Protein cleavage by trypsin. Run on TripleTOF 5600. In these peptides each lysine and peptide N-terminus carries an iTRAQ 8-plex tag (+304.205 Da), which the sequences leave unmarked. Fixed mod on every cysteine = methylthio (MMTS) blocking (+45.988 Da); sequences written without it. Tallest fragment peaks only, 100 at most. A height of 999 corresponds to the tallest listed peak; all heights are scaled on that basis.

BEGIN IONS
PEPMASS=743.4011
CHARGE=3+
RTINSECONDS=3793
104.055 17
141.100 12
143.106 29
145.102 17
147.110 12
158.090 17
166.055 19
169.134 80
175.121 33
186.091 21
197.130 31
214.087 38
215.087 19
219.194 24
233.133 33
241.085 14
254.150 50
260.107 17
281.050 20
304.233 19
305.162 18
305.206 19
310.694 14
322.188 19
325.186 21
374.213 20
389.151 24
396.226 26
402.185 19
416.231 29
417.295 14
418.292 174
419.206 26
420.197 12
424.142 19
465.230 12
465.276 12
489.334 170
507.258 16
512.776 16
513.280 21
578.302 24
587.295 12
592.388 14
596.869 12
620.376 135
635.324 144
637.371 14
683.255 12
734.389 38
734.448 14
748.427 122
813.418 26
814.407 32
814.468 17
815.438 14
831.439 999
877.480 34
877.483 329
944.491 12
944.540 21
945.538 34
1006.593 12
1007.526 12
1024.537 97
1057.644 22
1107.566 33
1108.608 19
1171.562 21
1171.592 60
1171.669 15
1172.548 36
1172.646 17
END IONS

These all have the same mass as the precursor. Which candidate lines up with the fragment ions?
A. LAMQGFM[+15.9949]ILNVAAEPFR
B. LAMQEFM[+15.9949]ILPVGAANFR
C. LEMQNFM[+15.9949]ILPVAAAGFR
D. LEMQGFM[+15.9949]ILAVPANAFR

It is B, LAMQEFM[+15.9949]ILPVGAANFR.

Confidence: 0.99
Peak assignments: 104.055 -> imm(M) | 158.090 -> y1-NH3+ | 169.134 -> internal-PV-CO | 175.121 -> y1+ | 197.130 -> internal-PV | 254.150 -> internal-PVG | 260.107 -> internal-MQ | 305.162 -> y2-NH3+ | 322.188 -> y2+ | 325.186 -> internal-PVGA | 374.213 -> internal-M[+15.9949]IL | 389.151 -> internal-MQE | 396.226 -> internal-PVGAA | 416.231 -> y8++ | 418.292 -> b1+ | 419.206 -> y3-NH3+ | 489.334 -> b2+ | 507.258 -> y4+ | 578.302 -> y5+ | 592.388 -> a3+ | 620.376 -> b3+ | 635.324 -> y6+ | 734.389 -> y7+ | 748.427 -> b4+ | 814.407 -> y8-NH3+ | 831.439 -> y8+ | 877.480 -> b5+ | 944.540 -> y9+ | 1007.526 -> b6-NH3+ | 1024.537 -> b6+ | 1171.592 -> b7+